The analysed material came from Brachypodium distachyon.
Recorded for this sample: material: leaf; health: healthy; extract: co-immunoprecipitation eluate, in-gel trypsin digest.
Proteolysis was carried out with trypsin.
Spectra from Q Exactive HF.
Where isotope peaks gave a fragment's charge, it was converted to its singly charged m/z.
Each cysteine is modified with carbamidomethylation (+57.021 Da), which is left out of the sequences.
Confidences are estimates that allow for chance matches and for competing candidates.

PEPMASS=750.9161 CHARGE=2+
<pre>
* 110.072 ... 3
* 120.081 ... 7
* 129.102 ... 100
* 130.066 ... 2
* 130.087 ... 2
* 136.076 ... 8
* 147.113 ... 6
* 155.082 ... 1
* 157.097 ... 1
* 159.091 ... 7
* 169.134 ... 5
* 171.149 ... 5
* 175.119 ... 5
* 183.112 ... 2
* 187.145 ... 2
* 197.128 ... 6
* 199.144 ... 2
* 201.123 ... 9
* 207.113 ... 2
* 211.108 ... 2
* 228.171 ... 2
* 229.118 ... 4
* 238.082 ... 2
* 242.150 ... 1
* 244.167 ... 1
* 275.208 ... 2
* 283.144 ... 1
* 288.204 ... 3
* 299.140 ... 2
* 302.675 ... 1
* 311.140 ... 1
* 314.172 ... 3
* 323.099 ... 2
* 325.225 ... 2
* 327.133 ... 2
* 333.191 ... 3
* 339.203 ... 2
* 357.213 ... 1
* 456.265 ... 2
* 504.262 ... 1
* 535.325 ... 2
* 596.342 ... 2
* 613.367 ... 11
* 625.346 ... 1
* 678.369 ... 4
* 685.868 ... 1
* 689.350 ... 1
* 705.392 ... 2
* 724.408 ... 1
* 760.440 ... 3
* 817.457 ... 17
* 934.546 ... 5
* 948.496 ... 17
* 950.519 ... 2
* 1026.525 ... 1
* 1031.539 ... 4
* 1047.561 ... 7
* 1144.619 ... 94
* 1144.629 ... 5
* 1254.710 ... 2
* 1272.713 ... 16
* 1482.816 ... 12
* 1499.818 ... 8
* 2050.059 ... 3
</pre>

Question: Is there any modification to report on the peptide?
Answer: No, nothing to report.

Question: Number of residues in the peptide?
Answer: Length: 13 residues.

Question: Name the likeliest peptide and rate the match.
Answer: EVKPVMGFPVERL (almost certain, 99%)

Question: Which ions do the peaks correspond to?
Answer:
1144.62 y10
948.50 y8
817.46 y7
1272.71 y11
613.37 y5
201.12 a2
120.08 imm(F)
1047.56 y9
197.13 internal-PV
169.13 internal-PV-28
229.12 b2
760.44 y6
288.20 y2
339.20 b3-18
1254.71 y11-18
228.17 internal-VK
596.34 y5-17
535.33 b5-18
325.23 internal-VKP
456.27 internal-KPVM
211.11 b2-18
357.21 b3

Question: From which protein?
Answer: NADP-dependent oxidoreductase domain-containing protein (LOC100829425, I1H3Z8), residues 361 to 373.